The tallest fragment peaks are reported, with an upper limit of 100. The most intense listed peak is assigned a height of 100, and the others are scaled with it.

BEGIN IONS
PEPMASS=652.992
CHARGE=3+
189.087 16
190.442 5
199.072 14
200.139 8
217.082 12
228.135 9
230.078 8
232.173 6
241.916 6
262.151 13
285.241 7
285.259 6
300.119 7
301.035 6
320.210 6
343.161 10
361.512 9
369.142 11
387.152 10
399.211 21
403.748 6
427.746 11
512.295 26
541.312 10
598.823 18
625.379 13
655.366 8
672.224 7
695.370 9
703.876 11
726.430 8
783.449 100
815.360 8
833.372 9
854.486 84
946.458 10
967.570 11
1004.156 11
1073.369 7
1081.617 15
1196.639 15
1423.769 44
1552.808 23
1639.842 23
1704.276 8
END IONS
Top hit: ESTSENLDNLAGTILHSR 99%
Calculated mass: 1955.9548 Da
Cleavages seen: 15 of 17
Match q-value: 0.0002
Protein match: Midasin (MDN1, Q12019)
Neutral mass: 1955.954 Da
Order not fixed by the main ion series: E1-S2, S17-R18
Annotation: y7 at 783.449 | y8 at 854.486 | y13 at 1423.769 | y4 at 512.295 | y15 at 1639.842 | y14 at 1552.808 | y3 at 399.211 | y11++ at 598.823 | a2 at 189.087 | y10 at 1081.617 | y11 at 1196.639 | b2-H2O at 199.072 | y2 at 262.151 | y5 at 625.379 | b2 at 217.082 | y9 at 967.570 | y8++ at 427.746 | y13-NH3++ at 703.876 | y10++ at 541.312 | b4-H2O at 387.152 | NLD internal at 343.161 | NL internal at 228.135 | DN internal at 230.078 | y12++ at 655.366 | NL-CO internal at 200.139 | y6 at 726.430 | b3-H2O at 300.119

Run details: Derived from Saccharomyces cerevisiae. Experimental condition: material: affinity pull-down eluate. For digestion, trypsin was used. Acquisition was done on Orbitrap Fusion Lumos. Processing: isotope clusters collapsed and converted to charge 1; other peaks left as measured.